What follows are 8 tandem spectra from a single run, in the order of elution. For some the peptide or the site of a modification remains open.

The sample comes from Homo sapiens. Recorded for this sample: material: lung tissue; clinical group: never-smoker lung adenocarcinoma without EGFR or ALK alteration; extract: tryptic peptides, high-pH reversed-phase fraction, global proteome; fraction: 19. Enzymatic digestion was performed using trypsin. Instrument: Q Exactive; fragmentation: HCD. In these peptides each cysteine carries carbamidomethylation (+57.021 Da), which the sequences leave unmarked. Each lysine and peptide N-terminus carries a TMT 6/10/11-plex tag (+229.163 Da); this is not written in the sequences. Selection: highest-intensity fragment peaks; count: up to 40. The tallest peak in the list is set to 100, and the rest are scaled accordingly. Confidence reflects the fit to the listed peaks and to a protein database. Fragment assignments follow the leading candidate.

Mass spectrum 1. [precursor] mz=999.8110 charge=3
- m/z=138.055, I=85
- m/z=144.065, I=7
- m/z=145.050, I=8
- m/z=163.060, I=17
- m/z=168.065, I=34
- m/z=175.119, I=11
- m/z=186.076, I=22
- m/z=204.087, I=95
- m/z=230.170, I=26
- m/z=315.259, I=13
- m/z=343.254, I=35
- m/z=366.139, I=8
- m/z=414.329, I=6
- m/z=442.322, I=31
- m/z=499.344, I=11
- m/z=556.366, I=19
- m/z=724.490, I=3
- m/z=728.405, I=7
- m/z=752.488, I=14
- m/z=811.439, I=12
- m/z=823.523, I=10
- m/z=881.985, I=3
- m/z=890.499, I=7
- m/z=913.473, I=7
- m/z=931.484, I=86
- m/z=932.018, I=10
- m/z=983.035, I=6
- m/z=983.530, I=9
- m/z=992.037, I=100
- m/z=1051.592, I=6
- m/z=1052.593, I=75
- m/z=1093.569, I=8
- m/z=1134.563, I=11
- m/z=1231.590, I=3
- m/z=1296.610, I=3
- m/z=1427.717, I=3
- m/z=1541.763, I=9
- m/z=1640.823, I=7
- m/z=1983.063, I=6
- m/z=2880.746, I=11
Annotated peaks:
138.055: oxonium HexNAc fragment
144.065: oxonium HexNAc fragment
168.065: oxonium HexNAc-2H2O
175.119: y1
186.076: oxonium HexNAc-H2O
204.087: oxonium HexNAc
230.170: intact tag
315.259: a1
343.254: b1
366.139: oxonium HexHexNAc
414.329: a2
442.322: b2
499.344: b3
556.366: b4
724.490: a6
728.405: y6
752.488: b6
823.523: b7
890.499: Y0^2+
992.037: Y1^2+
1052.593: b10
1093.569: Y2^2+
1983.063: Y1
Best match: LVGGPVAGGDPN(HexNAc2Hex5)QTIR via the M+1 peak [probable]
Mods: an N-glycan of composition HexNAc2Hex5 on N12
Intensity explained: 75%
Order not fixed by the main ion series: P5-V6, G8-D10, P11-I15

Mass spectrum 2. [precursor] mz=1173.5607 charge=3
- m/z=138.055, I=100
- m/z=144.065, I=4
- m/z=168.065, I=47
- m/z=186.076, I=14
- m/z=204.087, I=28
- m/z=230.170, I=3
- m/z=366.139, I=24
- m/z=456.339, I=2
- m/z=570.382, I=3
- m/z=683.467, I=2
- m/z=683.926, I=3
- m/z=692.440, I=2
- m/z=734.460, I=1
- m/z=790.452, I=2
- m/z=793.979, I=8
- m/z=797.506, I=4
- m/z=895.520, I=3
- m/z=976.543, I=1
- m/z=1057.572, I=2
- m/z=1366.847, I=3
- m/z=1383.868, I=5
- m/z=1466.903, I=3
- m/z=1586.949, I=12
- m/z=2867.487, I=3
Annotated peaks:
138.055: oxonium HexNAc fragment
144.065: oxonium HexNAc fragment
168.065: oxonium HexNAc-2H2O
186.076: oxonium HexNAc-H2O
204.087: oxonium HexNAc
230.170: intact tag
366.139: oxonium HexHexNAc
456.339: b2
570.382: b3
683.467: b4
692.440: Y0^2+
793.979: Y1^2+
797.506: b5
895.520: Y2^2+
976.543: Y3^2+
1057.572: Y4^2+
1383.868: Y0
1586.949: Y1
Best match: LLNINPNK plus an N-glycan near 2134 Da; its composition is open, taking the precursor as the M+1 isotope peak [probable]

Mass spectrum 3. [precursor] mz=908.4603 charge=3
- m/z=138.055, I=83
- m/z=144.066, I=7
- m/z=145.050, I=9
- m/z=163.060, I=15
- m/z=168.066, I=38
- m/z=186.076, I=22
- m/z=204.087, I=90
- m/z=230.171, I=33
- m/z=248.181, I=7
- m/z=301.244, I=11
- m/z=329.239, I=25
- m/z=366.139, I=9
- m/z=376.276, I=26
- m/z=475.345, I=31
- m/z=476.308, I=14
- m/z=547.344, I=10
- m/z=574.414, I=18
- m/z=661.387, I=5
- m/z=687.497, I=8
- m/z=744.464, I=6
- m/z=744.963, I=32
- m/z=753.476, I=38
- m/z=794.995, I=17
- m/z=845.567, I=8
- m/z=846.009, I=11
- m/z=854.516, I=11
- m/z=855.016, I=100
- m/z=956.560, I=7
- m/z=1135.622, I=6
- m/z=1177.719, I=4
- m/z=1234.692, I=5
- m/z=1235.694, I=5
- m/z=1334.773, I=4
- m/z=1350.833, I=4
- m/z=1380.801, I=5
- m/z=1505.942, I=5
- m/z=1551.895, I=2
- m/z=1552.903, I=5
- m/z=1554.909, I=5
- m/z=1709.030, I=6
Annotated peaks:
138.055: oxonium HexNAc fragment
144.066: oxonium HexNAc fragment
168.066: oxonium HexNAc-2H2O
186.076: oxonium HexNAc-H2O
204.087: oxonium HexNAc
230.171: intact tag
301.244: a1
329.239: b1
366.139: oxonium HexHexNAc
376.276: y1
475.345: y2
476.308: b2
547.344: b3
574.414: y3
661.387: b4
687.497: y4
753.476: Y0^2+
845.567: y6
855.016: Y1^2+
956.560: Y2^2+
1177.719: y9
1505.942: Y0
1709.030: Y1
Best match: VFAN(HexNAc2Hex5)GTLVVK via the M+1 peak [probable]
Mods: an N-glycan of composition HexNAc2Hex5 on N4
Intensity explained: 80%
Order not fixed by the main ion series: G5-T6

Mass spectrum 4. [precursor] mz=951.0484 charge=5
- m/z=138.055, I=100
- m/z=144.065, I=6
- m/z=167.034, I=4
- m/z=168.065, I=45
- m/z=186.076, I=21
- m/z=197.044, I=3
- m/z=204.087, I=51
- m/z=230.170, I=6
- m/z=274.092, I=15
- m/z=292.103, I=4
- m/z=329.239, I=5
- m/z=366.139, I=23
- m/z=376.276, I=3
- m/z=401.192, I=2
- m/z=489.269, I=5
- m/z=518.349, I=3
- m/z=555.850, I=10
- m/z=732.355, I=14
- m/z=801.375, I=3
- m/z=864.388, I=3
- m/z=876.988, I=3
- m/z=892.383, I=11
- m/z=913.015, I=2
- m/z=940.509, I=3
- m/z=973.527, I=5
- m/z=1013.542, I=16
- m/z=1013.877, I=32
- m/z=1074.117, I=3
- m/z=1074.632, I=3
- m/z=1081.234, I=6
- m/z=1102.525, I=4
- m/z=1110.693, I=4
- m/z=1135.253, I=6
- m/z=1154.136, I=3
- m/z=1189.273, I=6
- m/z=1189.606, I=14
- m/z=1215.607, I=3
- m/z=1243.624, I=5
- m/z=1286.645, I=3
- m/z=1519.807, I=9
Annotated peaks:
138.055: oxonium HexNAc fragment
144.065: oxonium HexNAc fragment
168.065: oxonium HexNAc-2H2O
186.076: oxonium HexNAc-H2O
204.087: oxonium HexNAc
230.170: intact tag
274.092: oxonium NeuAc-H2O
292.103: oxonium NeuAc
329.239: b1
366.139: oxonium HexHexNAc
376.276: y1
489.269: b2
518.349: y3
555.850: y8^2+
732.355: b4
864.388: a5
892.383: b5
1013.542: Y1^3+
1013.877: Y1^3+ 13C
1081.234: Y2^3+
1102.525: b7
1110.693: y8
1135.253: Y3^3+
1189.273: Y4^3+
1189.606: Y4^3+ 13C
1215.607: b8
1286.645: b9
1519.807: Y1^2+
Best match: VCQDCPLLAPLN(HexNAc4Hex5NeuAc1)DTRVVHAAK via the M+2 peak [probable]
Mods: an N-glycan of composition HexNAc4Hex5NeuAc1 on N12
Intensity explained: 92%
Order not fixed by the main ion series: Q3-D4, P6-L7, P10-D13, T14-H18

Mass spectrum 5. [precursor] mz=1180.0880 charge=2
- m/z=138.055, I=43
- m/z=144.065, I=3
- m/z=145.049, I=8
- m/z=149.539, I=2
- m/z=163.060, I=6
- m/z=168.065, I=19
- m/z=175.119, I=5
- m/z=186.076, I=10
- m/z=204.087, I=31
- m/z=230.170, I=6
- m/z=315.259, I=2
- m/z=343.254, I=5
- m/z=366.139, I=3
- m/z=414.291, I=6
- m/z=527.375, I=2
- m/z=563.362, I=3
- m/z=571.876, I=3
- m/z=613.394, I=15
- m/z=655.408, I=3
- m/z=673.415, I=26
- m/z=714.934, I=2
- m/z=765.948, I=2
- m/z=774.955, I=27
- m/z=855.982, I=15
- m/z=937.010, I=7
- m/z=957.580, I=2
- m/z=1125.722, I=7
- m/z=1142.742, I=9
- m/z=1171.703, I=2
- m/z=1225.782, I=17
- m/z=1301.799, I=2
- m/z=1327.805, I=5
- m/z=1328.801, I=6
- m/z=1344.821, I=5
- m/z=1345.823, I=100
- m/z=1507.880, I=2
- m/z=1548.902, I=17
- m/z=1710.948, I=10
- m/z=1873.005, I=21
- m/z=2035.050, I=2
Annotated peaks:
138.055: oxonium HexNAc fragment
144.065: oxonium HexNAc fragment
168.065: oxonium HexNAc-2H2O
175.119: y1
186.076: oxonium HexNAc-H2O
204.087: oxonium HexNAc
230.170: intact tag
315.259: a1
343.254: b1
366.139: oxonium HexHexNAc
414.291: b2
527.375: b3
571.876: Y0^2+
673.415: Y1^2+
774.955: Y2^2+
855.982: Y3^2+
937.010: Y4^2+
1142.742: Y0
1345.823: Y1
1548.902: Y2
1710.948: Y3
1873.005: Y4
2035.050: Y5
Best match: LALN(HexNAc2Hex5)LTLR [probable]
Mods: an N-glycan of composition HexNAc2Hex5 on N4
Intensity explained: 81%
Order not fixed by the main ion series: N4-L7

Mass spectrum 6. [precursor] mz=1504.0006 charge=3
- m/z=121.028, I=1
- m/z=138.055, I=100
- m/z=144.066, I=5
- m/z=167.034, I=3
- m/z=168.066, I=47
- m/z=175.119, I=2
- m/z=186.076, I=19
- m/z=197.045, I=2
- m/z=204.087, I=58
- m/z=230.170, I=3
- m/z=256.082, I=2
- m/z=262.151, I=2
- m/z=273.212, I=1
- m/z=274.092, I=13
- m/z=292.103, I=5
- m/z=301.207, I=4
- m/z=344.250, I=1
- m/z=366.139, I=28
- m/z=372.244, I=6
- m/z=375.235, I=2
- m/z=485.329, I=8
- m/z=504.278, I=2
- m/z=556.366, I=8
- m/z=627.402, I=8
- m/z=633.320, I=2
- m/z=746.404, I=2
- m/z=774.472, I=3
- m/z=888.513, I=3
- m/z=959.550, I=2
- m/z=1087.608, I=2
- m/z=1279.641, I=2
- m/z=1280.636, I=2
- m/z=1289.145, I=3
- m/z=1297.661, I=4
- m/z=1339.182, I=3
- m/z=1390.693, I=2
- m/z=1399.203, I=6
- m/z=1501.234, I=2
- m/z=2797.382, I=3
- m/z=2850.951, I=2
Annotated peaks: none made
Best match: not identified

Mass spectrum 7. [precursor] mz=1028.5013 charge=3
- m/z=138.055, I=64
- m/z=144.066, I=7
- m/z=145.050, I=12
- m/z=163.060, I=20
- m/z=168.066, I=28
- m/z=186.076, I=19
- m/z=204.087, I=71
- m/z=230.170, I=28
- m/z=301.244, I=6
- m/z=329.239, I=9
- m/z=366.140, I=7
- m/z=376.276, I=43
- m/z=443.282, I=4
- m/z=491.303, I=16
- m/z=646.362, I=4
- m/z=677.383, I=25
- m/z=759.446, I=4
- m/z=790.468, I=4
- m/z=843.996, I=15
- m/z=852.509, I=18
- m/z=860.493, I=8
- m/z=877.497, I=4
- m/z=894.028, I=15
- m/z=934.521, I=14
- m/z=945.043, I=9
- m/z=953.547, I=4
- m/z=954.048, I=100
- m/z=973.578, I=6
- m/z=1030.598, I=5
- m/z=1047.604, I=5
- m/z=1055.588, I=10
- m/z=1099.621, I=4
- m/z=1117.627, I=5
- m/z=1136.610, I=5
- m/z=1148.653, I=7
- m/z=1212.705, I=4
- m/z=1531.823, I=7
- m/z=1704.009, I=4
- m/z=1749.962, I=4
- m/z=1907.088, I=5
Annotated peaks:
138.055: oxonium HexNAc fragment
144.066: oxonium HexNAc fragment
168.066: oxonium HexNAc-2H2O
186.076: oxonium HexNAc-H2O
204.087: oxonium HexNAc
230.170: intact tag
301.244: a1
329.239: b1
366.140: oxonium HexHexNAc
376.276: y1
443.282: b2
491.303: y2
677.383: y3
790.468: y4
852.509: Y0^2+
877.497: y5
934.521: y6
954.048: Y1^2+
1047.604: y7
1055.588: Y2^2+
1136.610: Y3^2+
1148.653: y8
1704.009: Y0
1907.088: Y1
Best match: VN(HexNAc2Hex6)LTLGSIWDK via the M+1 peak [probable]
Mods: an N-glycan of composition HexNAc2Hex6 on N2
Intensity explained: 80%
Order not fixed by the main ion series: none

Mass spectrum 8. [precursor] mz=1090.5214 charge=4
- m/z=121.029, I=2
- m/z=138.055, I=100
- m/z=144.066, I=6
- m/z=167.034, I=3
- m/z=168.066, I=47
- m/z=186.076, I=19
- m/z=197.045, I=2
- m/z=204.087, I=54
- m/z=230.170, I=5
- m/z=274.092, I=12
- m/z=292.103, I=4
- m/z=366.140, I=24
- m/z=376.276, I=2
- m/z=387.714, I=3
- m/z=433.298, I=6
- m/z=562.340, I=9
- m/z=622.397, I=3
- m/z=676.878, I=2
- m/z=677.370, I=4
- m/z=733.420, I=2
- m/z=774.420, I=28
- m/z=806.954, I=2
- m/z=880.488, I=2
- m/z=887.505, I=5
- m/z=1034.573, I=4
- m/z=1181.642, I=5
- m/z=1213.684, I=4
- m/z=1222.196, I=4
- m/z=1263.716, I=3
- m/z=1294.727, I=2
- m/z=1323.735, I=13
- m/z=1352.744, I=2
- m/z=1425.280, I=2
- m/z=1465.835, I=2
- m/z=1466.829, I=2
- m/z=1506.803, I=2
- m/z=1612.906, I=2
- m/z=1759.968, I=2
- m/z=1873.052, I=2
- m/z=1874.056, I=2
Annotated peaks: none made
Best match: not identified